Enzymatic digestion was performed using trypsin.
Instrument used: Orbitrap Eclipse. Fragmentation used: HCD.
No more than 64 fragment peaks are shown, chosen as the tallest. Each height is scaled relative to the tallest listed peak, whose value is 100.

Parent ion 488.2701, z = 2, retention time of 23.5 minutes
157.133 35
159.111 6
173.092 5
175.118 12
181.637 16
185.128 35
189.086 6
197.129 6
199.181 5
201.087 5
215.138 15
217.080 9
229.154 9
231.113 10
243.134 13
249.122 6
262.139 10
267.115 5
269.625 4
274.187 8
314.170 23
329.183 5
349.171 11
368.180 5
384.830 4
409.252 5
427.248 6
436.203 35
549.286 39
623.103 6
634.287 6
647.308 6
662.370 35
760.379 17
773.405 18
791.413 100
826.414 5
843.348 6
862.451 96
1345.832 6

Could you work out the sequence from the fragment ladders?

The precursor, m/z 488.2701 with charge state 2+, has neutral mass 974.526 Da.

Reading from the C-terminal end, the y series starts at water plus a proton (19.018):
y2 262.139: +243.121 = a gap that fits D + K, or R + S (order open)
y3 349.171: +87.032 = S
y4 436.203: +87.032 = S
y5 549.286: +113.083 = L/I
y6 662.370: +113.084 = L/I
y7 791.413: +129.043 = E
y8 862.451: +71.038 = A
Between the last y ion and the whole peptide (MH+): 113.08 = L/I

b series, read from the N-terminus, beginning at a proton (1.007):
b2 185.128: +184.121 = a gap that fits A + L/I (order open)
b3 314.170: +129.042 = E

These steps get as far as LAELLSS<gap 243.121>, leaving the gaps open. L stands for leucine or isoleucine, which have the same mass.

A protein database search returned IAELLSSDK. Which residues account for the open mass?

DK accounts for the 243.121 gap (calc. 243.122).
Its calculated mass is 974.528 Da, and the precursor gives 974.526.

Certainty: 99%
Peak identities: 157.133 -> a2 | 173.092 -> internal AE-CO | 185.128 -> b2 | 201.087 -> internal AE | 215.138 -> internal EL-CO | 243.134 -> internal EL | 262.139 -> y2 | 314.170 -> b3 | 349.171 -> y3 | 436.203 -> y4 | 549.286 -> y5 | 662.370 -> y6 | 773.405 -> y7-H2O | 791.413 -> y7 | 862.451 -> y8